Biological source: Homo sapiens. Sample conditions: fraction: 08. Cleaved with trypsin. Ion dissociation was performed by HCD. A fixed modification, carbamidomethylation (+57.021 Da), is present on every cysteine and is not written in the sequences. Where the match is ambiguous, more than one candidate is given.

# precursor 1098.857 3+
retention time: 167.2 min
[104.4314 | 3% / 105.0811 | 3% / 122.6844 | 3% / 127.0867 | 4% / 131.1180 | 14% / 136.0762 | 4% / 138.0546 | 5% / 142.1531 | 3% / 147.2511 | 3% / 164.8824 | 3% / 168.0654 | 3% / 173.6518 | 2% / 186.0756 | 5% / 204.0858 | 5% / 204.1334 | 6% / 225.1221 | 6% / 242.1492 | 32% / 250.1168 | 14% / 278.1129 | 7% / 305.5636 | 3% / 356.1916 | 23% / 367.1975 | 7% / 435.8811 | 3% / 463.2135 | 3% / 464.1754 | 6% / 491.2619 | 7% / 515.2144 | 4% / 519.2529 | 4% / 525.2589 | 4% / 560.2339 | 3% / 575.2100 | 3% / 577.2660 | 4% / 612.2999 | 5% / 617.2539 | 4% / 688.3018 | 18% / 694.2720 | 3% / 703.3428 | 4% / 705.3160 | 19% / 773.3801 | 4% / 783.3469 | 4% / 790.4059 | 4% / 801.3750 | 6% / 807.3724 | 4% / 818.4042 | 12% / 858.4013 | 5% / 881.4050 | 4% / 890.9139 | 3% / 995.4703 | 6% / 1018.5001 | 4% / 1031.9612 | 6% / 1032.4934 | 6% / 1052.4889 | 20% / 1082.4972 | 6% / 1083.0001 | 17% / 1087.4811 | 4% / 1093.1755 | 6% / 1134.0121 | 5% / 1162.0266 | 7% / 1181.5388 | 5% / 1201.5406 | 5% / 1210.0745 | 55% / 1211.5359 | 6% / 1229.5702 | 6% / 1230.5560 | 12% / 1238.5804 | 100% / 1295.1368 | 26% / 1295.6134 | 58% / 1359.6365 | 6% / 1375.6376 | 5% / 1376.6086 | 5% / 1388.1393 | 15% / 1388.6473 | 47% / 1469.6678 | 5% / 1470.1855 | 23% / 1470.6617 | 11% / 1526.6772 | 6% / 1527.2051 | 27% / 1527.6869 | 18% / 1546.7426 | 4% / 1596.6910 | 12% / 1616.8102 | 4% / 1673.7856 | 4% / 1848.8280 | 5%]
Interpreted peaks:
204.1334,y2 +GK
367.1975,y3 +Y
525.2589,y5 +SA
612.2999,y6 +S
995.4703,y10
1052.4889,y11 +G
1238.5804,y12 +W
1375.6376,y13 +H
773.3801,y15 2+ +GL
1616.8102,y16 +A
1673.7856,y17 +G
1082.4972,y23 2+
1210.0745,y26 2+ +PGT
1295.1368,y28 2+ +LG
1388.1393,y30 2+ +GE
1469.6678,y31 2+ +Y
1526.6772,y32 2+ +N
242.1492,b2 +LQ
356.1916,b3 +N
519.2529,b4 +Y
705.3160,b6 +GE
818.4042,b7 +L
1359.6365,b14
1201.5406,y26-NH3 2+
1229.5702,y27-H2O 2+
225.1221,b2-NH3
688.3018,b6-NH3
801.3750,b7-NH3
858.4013,b8-NH3
1376.6086,b29-NH3 2+
491.2619,a4
790.4059,a7
250.1168,internal NY-CO
278.1129,internal NY
463.2135,internal YGEL
464.1754,internal NYGE
136.0762,imm Y
1083.0001,y23 2+ 13C
1388.6473,y30 2+ 13C
Leading candidate: LQNYGELGPGTTGASSSGAGLHWGGPTQSSAYGK at M+1 (prob. 90%)
Explained intensity: 63%; Bonds covered: 19 of 33; Protein's organism: Homo sapiens; Order taken from the database: L1-Q2, G5-E6, P9-T11, T12-A14, G20-L21, G25-Q28, S30-A31, G33-K34